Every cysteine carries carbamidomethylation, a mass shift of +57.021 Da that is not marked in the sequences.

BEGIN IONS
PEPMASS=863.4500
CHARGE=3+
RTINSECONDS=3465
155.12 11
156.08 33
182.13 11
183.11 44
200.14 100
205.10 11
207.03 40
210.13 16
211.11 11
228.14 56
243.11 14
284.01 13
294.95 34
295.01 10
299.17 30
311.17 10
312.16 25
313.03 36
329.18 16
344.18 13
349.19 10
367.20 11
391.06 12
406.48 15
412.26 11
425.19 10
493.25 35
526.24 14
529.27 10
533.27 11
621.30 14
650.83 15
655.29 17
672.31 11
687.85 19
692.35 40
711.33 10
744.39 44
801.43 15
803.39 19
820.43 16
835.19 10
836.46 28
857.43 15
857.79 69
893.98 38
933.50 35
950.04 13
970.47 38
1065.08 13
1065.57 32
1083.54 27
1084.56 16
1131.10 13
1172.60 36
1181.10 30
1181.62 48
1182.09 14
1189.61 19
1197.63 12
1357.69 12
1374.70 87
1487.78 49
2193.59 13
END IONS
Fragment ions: 156.08 y1; 243.11 y2; 493.25 y4; 621.30 y5; 692.35 y6; 933.50 y8; 1189.61 y10; 1374.70 y12; 687.85 y12++; 1487.78 y13; 744.39 y13++; 836.46 y15++; 950.04 y17++; 1065.08 y19++; 1181.10 y21++; 228.14 b2; 329.18 b3; 803.39 b7; 1172.60 y10-NH3; 650.83 y11-NH3++; 1357.69 y12-NH3; 210.13 b2-H2O; 211.11 b2-NH3; 311.17 b3-H2O; 312.16 b3-NH3; 672.31 b6-H2O; 970.47 b9-H2O; 1083.54 b10-H2O; 1084.56 b10-NH3; 1197.63 b11-NH3; 200.14 a2; 857.79 prec-NH3+++; 299.17 internal-LNA; 344.18 internal-TEL; 412.26 internal-LNAI; 1181.62 y21++ isotope
First choice: QVTMTELNAIIGQQQLQAQHLSH
Probability correct: 99%
Mods: none
Formula: C110H182N34O36S
Calculated mass: 2587.3177 Da
Precursor error: +4.1 ppm
Share of listed intensity explained: 68%
Bonds covered: 15 of 22
Species: Homo sapiens

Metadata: The sample was sourced from Homo sapiens. Fragmentation: HCD.